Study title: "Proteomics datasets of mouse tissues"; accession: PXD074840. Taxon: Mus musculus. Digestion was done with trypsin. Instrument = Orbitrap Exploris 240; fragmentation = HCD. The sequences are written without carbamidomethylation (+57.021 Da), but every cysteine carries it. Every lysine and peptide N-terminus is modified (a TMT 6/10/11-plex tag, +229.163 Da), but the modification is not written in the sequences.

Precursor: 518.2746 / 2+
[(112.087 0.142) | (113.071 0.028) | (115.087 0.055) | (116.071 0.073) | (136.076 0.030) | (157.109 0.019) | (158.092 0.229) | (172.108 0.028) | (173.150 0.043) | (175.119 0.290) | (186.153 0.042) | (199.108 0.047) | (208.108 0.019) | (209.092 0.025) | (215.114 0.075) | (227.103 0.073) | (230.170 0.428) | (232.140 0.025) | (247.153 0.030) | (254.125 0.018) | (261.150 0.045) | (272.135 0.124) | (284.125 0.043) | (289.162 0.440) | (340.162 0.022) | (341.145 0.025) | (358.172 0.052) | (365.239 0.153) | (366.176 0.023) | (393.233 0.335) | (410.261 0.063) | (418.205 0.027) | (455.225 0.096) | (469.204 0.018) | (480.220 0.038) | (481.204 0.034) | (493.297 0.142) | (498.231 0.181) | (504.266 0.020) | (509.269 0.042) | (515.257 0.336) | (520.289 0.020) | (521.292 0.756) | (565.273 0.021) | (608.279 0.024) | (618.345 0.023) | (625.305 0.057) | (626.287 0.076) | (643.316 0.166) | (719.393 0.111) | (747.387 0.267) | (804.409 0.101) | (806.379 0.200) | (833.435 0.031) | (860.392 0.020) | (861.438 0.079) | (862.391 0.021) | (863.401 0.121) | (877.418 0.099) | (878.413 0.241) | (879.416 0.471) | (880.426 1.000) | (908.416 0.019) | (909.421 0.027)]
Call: YQPEGGR
Confidence: high
Chemical formula: C42[13C]4H71N12[15N]O14
Calculated monoisotopic mass: 1034.5348 Da
Share of listed intensity explained: 62%
Order not fixed by the main ion series: none
Assigned peaks: b2 (521.292), y3 (289.162), intact tag (230.170), y5 (515.257), b1 (393.233), y1 (175.119), b4 (747.387), y1-NH3 (158.092), y5-NH3 (498.231), y6 (643.316), a1 (365.239), R-NH3 immonium (112.087), a2 (493.297), y3-NH3 (272.135), a4 (719.393), b5 (804.409), b6 (861.438), y6-NH3 (626.287), y2-NH3 (215.114), internal PE (227.103), y6-H2O (625.305), internal PE-CO (199.108), internal PEG (284.125), parent-H2O^2 (509.269), a6 (833.435), Y immonium (136.076), y4 (418.205), y2 (232.140), internal PEGG (341.145), internal PE-H2O (209.092), b3 (618.345), b2-NH3 (504.266), y1-H2O (157.109)